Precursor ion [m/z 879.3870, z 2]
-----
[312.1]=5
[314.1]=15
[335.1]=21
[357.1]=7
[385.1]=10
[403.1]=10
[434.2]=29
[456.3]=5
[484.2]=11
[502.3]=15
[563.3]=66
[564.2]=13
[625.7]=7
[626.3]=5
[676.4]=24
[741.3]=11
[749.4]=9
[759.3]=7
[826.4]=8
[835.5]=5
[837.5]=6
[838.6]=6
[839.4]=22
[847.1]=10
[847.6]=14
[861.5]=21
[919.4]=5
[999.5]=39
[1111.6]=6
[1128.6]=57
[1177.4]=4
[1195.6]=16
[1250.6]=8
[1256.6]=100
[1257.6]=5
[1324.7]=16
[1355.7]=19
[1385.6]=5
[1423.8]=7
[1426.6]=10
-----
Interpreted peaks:
335.1,y2 +C(cam)R
434.2,y3 +V
563.3,y4 +E
676.4,y5 +L
839.4,y6 +Y
999.5,y7 +C(cam)
1128.6,y8 +E
1256.6,y9 +Q
1355.7,y10 +V
1426.6,y11 +A
749.4,y12²⁺ +A
403.1,b4
502.3,b5 +V
759.3,b7 +QE
919.4,b8 +C(cam)
1195.6,b10 +YL
1324.7,b11 +E
1423.8,b12 +V
1111.6,y8-NH3
314.1,b3-H2O
385.1,b4-H2O
484.2,b5-H2O
741.3,b7-H2O
1177.4,b10-H2O
564.2,y4 M+1
1257.6,y9 M+1
Peptide matches:
1) EMAAVQEC(cam)YLEVC(cam)R [high, 99%]
Modified residues: carbamidomethylation on C8 and carbamidomethylation on C13
Elemental formula: C72H116N20O25S3
Theoretical neutral mass: 1756.7583 Da
Backbone bonds with an ion: 11 of 13
Order not shown by the fragments: E1-M2, C13-R14

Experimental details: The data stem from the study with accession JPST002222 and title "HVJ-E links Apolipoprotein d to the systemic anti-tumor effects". This one is from Mus musculus. The study asks how the HVJ envelope (inactivated Sendai virus particle) connects apolipoprotein D to systemic anti-tumour effects. Proteins near GFP-tagged Apod were labelled by in situ proximity biotinylation in B16F10 melanoma cells with tetracycline-inducible GFP-Apod, then identified by mass spectrometry. Conditions of this sample: strain: B16F10; material: cells; genotype: Tet-inducible GFP-Apod. Digestion of the proteins employed trypsin. Data acquired on LTQ Orbitrap Elite. MS2 resolution: low (0.5 m/z tolerance).